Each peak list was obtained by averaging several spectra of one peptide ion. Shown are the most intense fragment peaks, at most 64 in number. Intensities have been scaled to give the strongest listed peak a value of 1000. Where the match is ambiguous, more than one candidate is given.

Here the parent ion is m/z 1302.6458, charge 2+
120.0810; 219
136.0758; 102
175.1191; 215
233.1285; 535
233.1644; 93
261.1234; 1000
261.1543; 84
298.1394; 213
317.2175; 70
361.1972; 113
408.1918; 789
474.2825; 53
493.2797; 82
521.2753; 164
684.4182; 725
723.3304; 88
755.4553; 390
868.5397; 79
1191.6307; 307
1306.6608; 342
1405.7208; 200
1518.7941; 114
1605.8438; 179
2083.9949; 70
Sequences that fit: {"PYFLSDEFSLVDC(cam)YLAPLLWR": "99%"}
PTMs: carbamidomethylation on C13; Molecular formula: C125H178N26O33S; Bonds covered: 14 of 20; Protein match: Stringent starvation protein A (sspA, P0ACA3); Position in protein: 147-167; Taxon: Escherichia coli; Order not shown by the fragments: P1-Y2, S5-D6, E7-F8, S9-L10, C13-Y14, P17-L18
Fragment annotation:
m/z 261.1234: b2
m/z 408.1918: b3
m/z 684.4182: y5
m/z 233.1285: a2
m/z 755.4553: y6
m/z 1306.6608: y10
m/z 1191.6307: y9
m/z 120.0810: immonium F
m/z 175.1191: y1
m/z 1405.7208: y11
m/z 1605.8438: y13
m/z 521.2753: b4
m/z 361.1972: y2
m/z 136.0758: immonium Y
m/z 233.1644: int FL-CO
m/z 723.3304: b6
m/z 261.1543: int FL
m/z 493.2797: a4
m/z 868.5397: y7
m/z 2083.9949: y17
m/z 474.2825: y3

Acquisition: This one is from Escherichia coli. Peptide fragmentation: HCD.